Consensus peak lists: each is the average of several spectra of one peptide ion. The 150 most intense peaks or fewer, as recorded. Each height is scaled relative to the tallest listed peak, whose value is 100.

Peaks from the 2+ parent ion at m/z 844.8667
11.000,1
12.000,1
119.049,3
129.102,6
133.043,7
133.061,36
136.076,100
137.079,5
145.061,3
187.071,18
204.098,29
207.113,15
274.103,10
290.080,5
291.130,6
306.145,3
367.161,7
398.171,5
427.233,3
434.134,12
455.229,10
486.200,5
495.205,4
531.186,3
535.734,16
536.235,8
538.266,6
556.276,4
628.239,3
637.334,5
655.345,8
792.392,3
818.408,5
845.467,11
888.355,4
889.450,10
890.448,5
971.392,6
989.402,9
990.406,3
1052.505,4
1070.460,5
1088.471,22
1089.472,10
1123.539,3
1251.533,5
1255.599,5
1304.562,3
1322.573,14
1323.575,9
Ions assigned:
  133.061 y_1
  204.098 y_2
  367.161 y_3
  1255.599 y_11
  145.061 b_2
  274.103 b_3
  434.134 b_4
  531.186 b_5
  628.239 b_6
  888.355 b_8
  989.402 b_9
  1088.471 b_10
  1251.533 b_11
  1322.573 b_12
  187.071 y_2-NH3
  971.392 b_9-H2O
  1070.460 b_10-H2O
  1304.562 b_12-H2O
  290.080 int EC(+57.02)
  306.145 int AYA
  398.171 int YAY
  455.229 int PPPY
  556.276 int PPPYT
  655.345 int PPPYTV
  133.043 C(cam) immonium
  136.076 Y immonium
  137.079 Y immonium isotope
  990.406 b_9 isotope
  1089.472 b_10 isotope
  1323.575 b_12 isotope
Best match: SGEC(+57.02)PPPYTVYAYAN, 99%
Modified residues: carbamidomethylation on C4; Theoretical neutral mass: 1687.7188 Da; Share of listed intensity explained: 76%; Protein match: Glucose-1-phosphatase (agp, P19926)

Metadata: Sample species: Escherichia coli. Fragmentation technique: HCD.